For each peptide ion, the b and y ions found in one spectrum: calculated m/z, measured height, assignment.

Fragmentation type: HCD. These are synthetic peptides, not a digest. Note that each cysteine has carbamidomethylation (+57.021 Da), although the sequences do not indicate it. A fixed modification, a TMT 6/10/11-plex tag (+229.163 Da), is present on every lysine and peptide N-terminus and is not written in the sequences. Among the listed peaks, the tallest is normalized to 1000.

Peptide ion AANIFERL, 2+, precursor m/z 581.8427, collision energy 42
[132.102, 40] y1
[288.203, 220] y2
[301.207, 220] b1
[339.203, 20] y5(2+)
[372.244, 170] b2
[396.224, 10] y6(2+)
[417.246, 50] y3
[486.287, 1000] b3
[516.295, 50] b7(2+)
[564.314, 90] y4
[599.371, 680] b4
[677.398, 40] y5
[746.440, 200] b5
[791.441, 50] y6
[862.478, 90] y7
[875.482, 150] b6

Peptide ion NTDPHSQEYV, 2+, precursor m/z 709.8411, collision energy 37
[118.086, 10] y1
[281.150, 20] y2
[344.213, 30] b1
[397.703, 70] b5(2+)
[441.219, 60] b6(2+)
[445.261, 30] b2
[505.249, 40] b7(2+)
[560.288, 1000] b3
[569.770, 70] b8(2+)
[651.302, 10] b9(2+)
[657.341, 80] b4
[762.342, 10] y6
[794.399, 60] b5
[859.394, 40] y7
[881.431, 20] b6

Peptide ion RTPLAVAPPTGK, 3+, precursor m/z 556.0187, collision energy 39
[244.163, 10] b2(2+)
[267.676, 20] y3(2+)
[316.202, 570] y4(2+)
[349.232, 100] b4(2+)
[364.729, 1000] y5(2+)
[376.276, 60] y1
[384.750, 540] b5(2+)
[386.271, 50] b1
[433.297, 290] y2
[434.284, 540] b6(2+)
[469.803, 410] b7(2+)
[487.319, 20] b2
[518.329, 60] b8(2+)
[534.345, 290] y3
[631.398, 550] y4
[697.456, 20] b4
[728.450, 270] y5
[768.493, 140] b5
[799.488, 30] y6
[867.561, 100] b6
[938.598, 130] b7

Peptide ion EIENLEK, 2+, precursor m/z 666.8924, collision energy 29
[359.213, 1000] b1
[376.276, 990] y1
[472.297, 550] b2
[505.318, 440] y2
[601.339, 750] b3
[618.402, 340] y3
[715.382, 400] b4
[732.445, 750] y4
[828.466, 400] b5
[861.488, 720] y5
[957.509, 740] b6
[974.572, 830] y6

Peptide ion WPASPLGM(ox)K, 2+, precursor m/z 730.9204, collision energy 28
[416.250, 1000] b1
[523.311, 100] y2
[671.371, 100] b4
[790.469, 100] y5
[1045.591, 300] y8

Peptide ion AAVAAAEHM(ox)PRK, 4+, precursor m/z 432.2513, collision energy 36
[301.207, 190] b1
[305.180, 80] y5(3+)
[315.218, 80] y3(2+)
[371.873, 50] y7(3+)
[372.244, 1000] b2
[376.276, 180] y1
[388.736, 50] y4(2+)
[395.552, 30] y8(3+)
[450.910, 50] b11(3+)
[457.266, 270] y5(2+)
[471.313, 980] b3
[521.787, 200] y6(2+)
[542.350, 710] b4
[557.305, 260] y7(2+)
[592.824, 210] y8(2+)
[613.387, 260] b5
[628.343, 70] y9(2+)
[629.430, 40] y3
[684.424, 40] b6
[813.467, 20] b7

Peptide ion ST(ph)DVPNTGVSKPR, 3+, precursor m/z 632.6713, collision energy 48
[175.119, 790] y1
[272.172, 1000] y2
[317.202, 570] b1
[358.734, 90] y4(2+)
[408.269, 50] y5(2+)
[436.779, 130] y6(2+)
[487.303, 130] y7(2+)
[544.325, 110] y8(2+)
[592.851, 510] y9(2+)
[613.243, 680] b3
[629.430, 100] y3
[642.385, 100] y10(2+)
[712.312, 170] b4
[716.462, 300] y4
[872.552, 320] y6
[973.599, 210] y7
[1087.642, 230] y8
[1184.695, 530] y9

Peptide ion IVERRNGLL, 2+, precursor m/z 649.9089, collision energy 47
[132.102, 130] y1
[343.254, 1000] b1
[364.730, 90] y6(2+)
[442.323, 530] b2
[478.785, 80] y8(2+)
[499.309, 100] b6(2+)
[571.365, 820] b3
[572.352, 870] y5
[584.362, 150] b8(2+)
[727.466, 120] b4
[728.453, 220] y6
[857.495, 80] y7

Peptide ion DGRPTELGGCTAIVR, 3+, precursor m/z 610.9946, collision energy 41
[175.119, 1000] y1
[274.187, 110] y2
[279.664, 170] b3(2+)
[328.190, 10] b4(2+)
[345.197, 300] b1
[378.714, 30] b5(2+)
[387.271, 80] y3
[402.219, 100] b2
[443.235, 220] b6(2+)
[458.309, 150] y4
[499.777, 80] b7(2+)
[528.288, 100] b8(2+)
[556.799, 250] b9(2+)
[558.320, 60] b3
[559.356, 150] y5
[636.814, 350] b10(2+)
[687.338, 460] b11(2+)
[715.383, 20] y13(2+)
[719.387, 90] y6
[722.856, 370] b12(2+)
[743.893, 300] y14(2+)
[776.408, 150] y7
[779.398, 60] b13(2+)
[828.932, 40] b14(2+)
[833.430, 630] y8
[885.463, 20] b6
[946.514, 290] y9
[1075.556, 90] y10
[1112.590, 20] b9
[1176.604, 40] y11
[1272.620, 10] b10
[1273.657, 210] y12
[1373.668, 20] b11
[1444.705, 20] b12